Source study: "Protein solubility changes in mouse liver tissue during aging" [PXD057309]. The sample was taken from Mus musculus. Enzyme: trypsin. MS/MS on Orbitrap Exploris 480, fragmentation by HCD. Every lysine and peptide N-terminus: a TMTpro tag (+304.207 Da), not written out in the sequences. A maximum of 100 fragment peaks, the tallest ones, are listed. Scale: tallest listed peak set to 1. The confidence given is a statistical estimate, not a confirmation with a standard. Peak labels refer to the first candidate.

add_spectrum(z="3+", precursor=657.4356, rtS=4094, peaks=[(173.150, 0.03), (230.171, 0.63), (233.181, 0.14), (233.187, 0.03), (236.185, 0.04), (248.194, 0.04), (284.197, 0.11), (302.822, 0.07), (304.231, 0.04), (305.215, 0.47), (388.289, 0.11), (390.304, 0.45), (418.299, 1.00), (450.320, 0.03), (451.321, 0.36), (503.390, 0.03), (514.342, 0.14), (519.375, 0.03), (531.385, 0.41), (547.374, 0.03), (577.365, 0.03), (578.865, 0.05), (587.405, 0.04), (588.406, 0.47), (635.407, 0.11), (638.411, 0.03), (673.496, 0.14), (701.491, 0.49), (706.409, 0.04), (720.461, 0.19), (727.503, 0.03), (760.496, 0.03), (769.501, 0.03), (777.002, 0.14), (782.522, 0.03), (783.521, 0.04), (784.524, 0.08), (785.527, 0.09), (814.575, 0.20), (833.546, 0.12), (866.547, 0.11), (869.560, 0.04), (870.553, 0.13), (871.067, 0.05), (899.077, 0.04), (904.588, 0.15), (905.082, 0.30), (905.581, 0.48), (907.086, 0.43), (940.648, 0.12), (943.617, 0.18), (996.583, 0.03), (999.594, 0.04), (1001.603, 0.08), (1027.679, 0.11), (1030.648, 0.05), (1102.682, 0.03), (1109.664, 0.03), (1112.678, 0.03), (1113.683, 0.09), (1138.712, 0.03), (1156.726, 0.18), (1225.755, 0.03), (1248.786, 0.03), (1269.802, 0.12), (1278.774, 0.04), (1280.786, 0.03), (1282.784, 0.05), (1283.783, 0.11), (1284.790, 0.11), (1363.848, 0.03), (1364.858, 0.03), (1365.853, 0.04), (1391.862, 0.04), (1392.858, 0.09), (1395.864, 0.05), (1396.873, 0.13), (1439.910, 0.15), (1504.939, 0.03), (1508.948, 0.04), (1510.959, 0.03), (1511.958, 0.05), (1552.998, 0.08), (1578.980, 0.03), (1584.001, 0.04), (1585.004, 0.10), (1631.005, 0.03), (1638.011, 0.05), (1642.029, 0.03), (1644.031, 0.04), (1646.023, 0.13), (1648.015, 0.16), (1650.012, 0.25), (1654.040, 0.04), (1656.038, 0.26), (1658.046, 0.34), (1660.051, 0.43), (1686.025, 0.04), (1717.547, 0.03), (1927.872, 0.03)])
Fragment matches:
- internal-LGL, 284.197
- intact tag, 305.215
- a1, 390.304
- b1, 418.299
- y1, 451.321
- a2, 503.390
- y4(2+), 514.342
- b2, 531.385
- internal-SGK, 577.365
- y5(2+), 578.865
- b3, 588.406
- y6(2+), 635.407
- a4, 673.496
- b4, 701.491
- internal-ESGK, 706.409
- y8(2+), 720.461
- b9(2+), 760.496
- y9(2+), 777.002
- b5, 814.575
- y3, 940.648
- b6, 943.617
- y4, 1027.679
- b7, 1030.648
- y5-18, 1138.712
- y5, 1156.726
- y6, 1269.802
- y7-17, 1365.853
- y8, 1439.910
- y9, 1552.998
Top hit: ILGLIESGKK
Confidence: 99%
Modified residues: only the fixed ones
Formula: C72[13C]21H163N15[15N]6O23
Calculated monoisotopic mass: 1969.2757 Da
Mass error: +4.7 ppm
Intensity explained: 47%
Cleavages seen: 8 of 9
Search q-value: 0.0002
Species: Mus musculus